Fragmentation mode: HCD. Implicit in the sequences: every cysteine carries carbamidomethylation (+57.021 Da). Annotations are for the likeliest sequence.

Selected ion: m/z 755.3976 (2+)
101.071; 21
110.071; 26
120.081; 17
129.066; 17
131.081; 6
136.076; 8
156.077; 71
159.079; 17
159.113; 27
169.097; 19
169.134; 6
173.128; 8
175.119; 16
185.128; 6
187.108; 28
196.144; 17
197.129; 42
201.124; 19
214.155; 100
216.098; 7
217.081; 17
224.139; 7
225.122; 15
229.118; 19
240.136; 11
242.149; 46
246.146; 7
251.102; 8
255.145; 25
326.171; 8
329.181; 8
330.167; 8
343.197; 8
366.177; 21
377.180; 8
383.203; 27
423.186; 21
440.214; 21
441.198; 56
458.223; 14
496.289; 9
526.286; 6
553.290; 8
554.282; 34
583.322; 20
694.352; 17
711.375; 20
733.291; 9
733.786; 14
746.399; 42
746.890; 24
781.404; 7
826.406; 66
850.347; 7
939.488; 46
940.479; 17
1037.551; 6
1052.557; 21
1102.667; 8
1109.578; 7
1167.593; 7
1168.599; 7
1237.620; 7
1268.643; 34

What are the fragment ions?
156.077 is y1 | 255.145 is y2 | 383.203 is y3 | 496.289 is y4 | 583.322 is y5 | 711.375 is y6 | 826.406 is y7 | 939.488 is y8 | 1052.557 is y9 | 1167.593 is y10 | 1268.643 is y11 | 242.149 is b2 | 343.197 is b3 | 458.223 is b4 | 366.177 is y3-NH3 | 694.352 is y6-NH3 | 224.139 is b2-H2O | 225.122 is b2-NH3 | 326.171 is b3-NH3 | 440.214 is b4-H2O | 441.198 is b4-NH3 | 553.290 is b5-H2O | 554.282 is b5-NH3 | 781.404 is b7-H2O | 1109.578 is b10-H2O | 101.071 is a1 | 214.155 is a2 | 746.399 is parent-H2O^2 | 746.890 is parent-NH3^2 | 173.128 is internal SI-CO | 201.124 is internal SI | 216.098 is internal QS | 217.081 is internal TD | 229.118 is internal DL | 329.181 is internal QSI | 330.167 is internal ITD | 110.071 is H immonium | 1168.599 is y10 iso1

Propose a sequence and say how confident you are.
QITDLLDQSIQVH, confident